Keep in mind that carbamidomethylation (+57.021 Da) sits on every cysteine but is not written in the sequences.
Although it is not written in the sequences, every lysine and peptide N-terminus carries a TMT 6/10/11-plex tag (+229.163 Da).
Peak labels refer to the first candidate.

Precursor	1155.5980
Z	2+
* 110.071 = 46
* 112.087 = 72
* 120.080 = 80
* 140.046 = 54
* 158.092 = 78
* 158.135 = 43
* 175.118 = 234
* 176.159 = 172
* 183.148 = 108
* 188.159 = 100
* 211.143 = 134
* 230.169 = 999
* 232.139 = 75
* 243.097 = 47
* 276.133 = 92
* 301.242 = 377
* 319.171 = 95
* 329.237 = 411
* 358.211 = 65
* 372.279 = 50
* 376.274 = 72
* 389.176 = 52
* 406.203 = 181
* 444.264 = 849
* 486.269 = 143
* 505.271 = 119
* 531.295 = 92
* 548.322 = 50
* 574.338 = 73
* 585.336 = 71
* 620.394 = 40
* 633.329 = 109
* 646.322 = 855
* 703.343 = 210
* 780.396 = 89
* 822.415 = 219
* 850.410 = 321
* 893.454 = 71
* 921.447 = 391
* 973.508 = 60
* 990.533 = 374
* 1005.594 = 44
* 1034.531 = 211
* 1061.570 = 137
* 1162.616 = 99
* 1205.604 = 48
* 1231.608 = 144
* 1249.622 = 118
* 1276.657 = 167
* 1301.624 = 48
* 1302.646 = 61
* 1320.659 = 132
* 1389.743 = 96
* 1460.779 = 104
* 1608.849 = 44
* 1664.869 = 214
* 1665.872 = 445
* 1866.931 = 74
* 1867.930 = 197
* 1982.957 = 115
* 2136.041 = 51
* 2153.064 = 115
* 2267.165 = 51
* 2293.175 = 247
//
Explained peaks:
* 175.118 = y1
* 232.139 = y2
* 319.171 = y3
* 406.203 = y4
* 505.271 = y5
* 633.329 = y6
* 780.396 = y7
* 990.533 = y9
* 1061.570 = y10
* 1162.616 = y11
* 1276.657 = y12
* 1389.743 = y13
* 1460.779 = y14
* 1664.869 = y16
* 1866.931 = y18
* 329.237 = b1
* 444.264 = b2
* 531.295 = b3
* 646.322 = b4
* 703.343 = b5
* 850.410 = b6
* 921.447 = b7
* 1034.531 = b8
* 1249.622 = b10
* 1320.659 = b11
* 158.092 = y1-NH3
* 389.176 = y4-NH3
* 973.508 = y9-NH3
* 1231.608 = b10-H2O
* 1302.646 = b11-H2O
* 301.242 = a1
* 822.415 = a6
* 893.454 = a7
* 183.148 = int(PL-CO)
* 211.143 = int(PL)
* 276.133 = int(FQ)
* 358.211 = int(PLF)
* 486.269 = int(PLFQ)
* 585.336 = int(PLFQV)
* 112.087 = Imm-R-NH3
* 120.080 = Imm-F
* 230.169 = tag ion
Plausible peptides:
- VDSDGFALNTAPLFQVSSGR 99%
PTMs: only the fixed ones | Monoisotopic mass: 2309.1855 Da | Bond coverage: 18 of 19 | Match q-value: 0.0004 | Source protein: Calx-beta domain-containing protein (NEMVEDRAFT_v1g107201, A7S789) | Species: Nematostella vectensis | Residues the ladder does not order: P12-L13

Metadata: Source species: Nematostella vectensis. Recorded for this sample: material: decellularized mesoglea (extracellular matrix). Digest: trypsin. Which instrument? Q Exactive.